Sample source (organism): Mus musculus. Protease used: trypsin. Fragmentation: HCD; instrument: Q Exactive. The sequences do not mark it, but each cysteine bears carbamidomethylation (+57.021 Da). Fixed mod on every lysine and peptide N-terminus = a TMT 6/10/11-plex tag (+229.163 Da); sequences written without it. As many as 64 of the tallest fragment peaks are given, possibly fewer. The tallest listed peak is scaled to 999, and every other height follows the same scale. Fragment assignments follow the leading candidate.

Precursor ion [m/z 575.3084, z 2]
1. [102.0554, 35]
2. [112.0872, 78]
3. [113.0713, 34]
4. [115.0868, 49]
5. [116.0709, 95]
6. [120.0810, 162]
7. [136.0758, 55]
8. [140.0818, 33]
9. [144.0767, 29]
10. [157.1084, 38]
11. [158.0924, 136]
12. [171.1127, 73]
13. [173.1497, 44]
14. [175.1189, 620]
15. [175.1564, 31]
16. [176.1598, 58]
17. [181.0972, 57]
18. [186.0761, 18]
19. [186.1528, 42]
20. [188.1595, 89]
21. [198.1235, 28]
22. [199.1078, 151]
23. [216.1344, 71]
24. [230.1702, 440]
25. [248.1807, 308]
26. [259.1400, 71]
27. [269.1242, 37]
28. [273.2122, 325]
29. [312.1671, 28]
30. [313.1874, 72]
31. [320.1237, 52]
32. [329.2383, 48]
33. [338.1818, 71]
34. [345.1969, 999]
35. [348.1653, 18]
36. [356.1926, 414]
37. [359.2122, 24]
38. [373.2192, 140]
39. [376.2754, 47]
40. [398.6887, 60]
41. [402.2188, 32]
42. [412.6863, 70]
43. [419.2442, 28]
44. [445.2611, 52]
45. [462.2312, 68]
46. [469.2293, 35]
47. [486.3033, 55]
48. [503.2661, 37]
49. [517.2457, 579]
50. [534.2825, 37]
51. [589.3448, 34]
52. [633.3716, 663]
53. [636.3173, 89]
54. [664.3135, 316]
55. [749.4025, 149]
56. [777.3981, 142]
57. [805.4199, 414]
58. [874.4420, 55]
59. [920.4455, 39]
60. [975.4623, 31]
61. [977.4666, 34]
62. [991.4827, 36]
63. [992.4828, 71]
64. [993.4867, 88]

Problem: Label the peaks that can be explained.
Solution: 175.1189 y_1 +R | 373.2192 y_3 +PT | 486.3033 y_4 +L | 633.3716 y_5 +F | 805.4199 y_7 +GD | 345.1969 b_1 +N(+0.98) | 402.2188 b_2 +G | 517.2457 b_3 +D | 664.3135 b_4 +F | 777.3981 b_5 +L | 874.4420 b_6 +P | 157.1084 y_1-H2O | 158.0924 y_1-NH3 | 259.1400 y_2-NH3 | 356.1926 y_3-NH3 | 636.3173 a_4 | 749.4025 a_5 | 171.1127 internal-PT-CO | 181.0972 internal-PT-H2O | 199.1078 internal-PT | 320.1237 internal-GDF | 112.0872 Imm-R-NH3 | 120.0810 Imm-F | 230.1702 intact tag

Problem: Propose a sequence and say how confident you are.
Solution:
- N(+0.98)GDFLPTR | 99%

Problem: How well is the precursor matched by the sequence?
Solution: Theory gives m/z 575.3087; the error is then -0.5 ppm.

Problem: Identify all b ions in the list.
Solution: b1, b2, b3, b4, b5 and b6.